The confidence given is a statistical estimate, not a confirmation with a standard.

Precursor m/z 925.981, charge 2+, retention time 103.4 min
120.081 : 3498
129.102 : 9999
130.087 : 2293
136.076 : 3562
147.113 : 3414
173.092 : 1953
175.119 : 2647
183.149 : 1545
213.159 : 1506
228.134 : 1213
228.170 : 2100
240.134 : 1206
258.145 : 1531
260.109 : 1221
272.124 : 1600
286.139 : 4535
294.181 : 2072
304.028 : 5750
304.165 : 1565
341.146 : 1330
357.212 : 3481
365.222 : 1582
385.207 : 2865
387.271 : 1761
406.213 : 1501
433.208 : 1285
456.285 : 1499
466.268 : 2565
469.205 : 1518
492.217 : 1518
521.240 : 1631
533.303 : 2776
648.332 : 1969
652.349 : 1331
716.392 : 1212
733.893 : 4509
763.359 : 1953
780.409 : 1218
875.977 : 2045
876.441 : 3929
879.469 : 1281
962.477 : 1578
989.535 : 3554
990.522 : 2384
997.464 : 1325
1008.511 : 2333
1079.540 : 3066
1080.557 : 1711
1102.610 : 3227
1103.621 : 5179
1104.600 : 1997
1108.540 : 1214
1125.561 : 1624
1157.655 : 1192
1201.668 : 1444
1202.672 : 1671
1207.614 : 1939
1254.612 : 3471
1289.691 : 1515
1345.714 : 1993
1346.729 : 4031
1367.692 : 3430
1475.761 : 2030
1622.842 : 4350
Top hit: LGDVVLEKDFTLDMQK
Chance of being right: 0.99
Modifications: none
Elemental formula: C82H135N19O27S
Explained intensity: 35%
Backbone bonds with an ion: 9 of 15
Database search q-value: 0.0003
Precursor neutral mass: 1849.947 Da
Order not fixed by the main ion series: L1-D3, D9-L12, M14-Q15
Peak identities: 147.113 y(1), 406.213 y(3), 521.240 y(4), 997.464 y(8), 1125.561 y(9), 1254.612 y(10), 1367.692 y(11), 733.893 y(12) 2+, 286.139 b(3), 385.207 b(4), 129.102 y(1)-H2O, 130.087 y(1)-NH3, 1108.540 y(9)-NH3, 466.268 b(5)-H2O, 258.145 a(3), 357.212 a(4), 272.124 internal-GDV, 120.081 F immonium

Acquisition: organism=Helicobacter cinaedi CCUG 18818 = ATCC BAA-847. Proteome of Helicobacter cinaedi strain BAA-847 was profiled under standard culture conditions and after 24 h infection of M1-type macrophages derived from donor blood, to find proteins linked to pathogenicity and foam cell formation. The sample: strain: ATCC BAA-847. Digested with trypsin. Note that the instrument was Q Exactive HF.